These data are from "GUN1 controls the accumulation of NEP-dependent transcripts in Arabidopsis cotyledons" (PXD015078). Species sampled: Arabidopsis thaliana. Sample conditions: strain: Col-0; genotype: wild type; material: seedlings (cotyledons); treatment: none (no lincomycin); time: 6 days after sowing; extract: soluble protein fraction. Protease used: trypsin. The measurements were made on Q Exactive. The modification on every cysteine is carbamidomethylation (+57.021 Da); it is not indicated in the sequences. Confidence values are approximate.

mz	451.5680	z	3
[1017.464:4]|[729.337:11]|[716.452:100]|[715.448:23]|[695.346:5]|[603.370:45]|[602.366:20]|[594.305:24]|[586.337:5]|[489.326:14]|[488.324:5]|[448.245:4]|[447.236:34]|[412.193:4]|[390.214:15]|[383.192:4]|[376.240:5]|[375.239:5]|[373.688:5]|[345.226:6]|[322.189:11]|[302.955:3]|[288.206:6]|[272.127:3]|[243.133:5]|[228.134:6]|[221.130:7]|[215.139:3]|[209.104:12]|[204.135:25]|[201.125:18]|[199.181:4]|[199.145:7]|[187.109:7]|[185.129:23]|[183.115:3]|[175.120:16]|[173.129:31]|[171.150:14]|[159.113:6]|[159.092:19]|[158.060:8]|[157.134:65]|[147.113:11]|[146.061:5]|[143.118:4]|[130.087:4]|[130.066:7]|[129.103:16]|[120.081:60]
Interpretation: VSIEAASTFGWGK (prob. 0.99)
Mods: none
Explained intensity: 31%
Precursor neutral mass: 1351.682 Da
Order not fixed by the main ion series: V1-S2, I3-S7
Peak annotations: 120.081 (imm. F) | 129.103 (y1-H2O) | 130.087 (y1-NH3) | 147.113 (y1) | 159.092 (imm. W) | 159.113 (a2) | 187.109 (b2) | 204.135 (y2) | 272.127 (int(EAA)) | 390.214 (y3) | 447.236 (y4) | 594.305 (y5) | 695.346 (y6)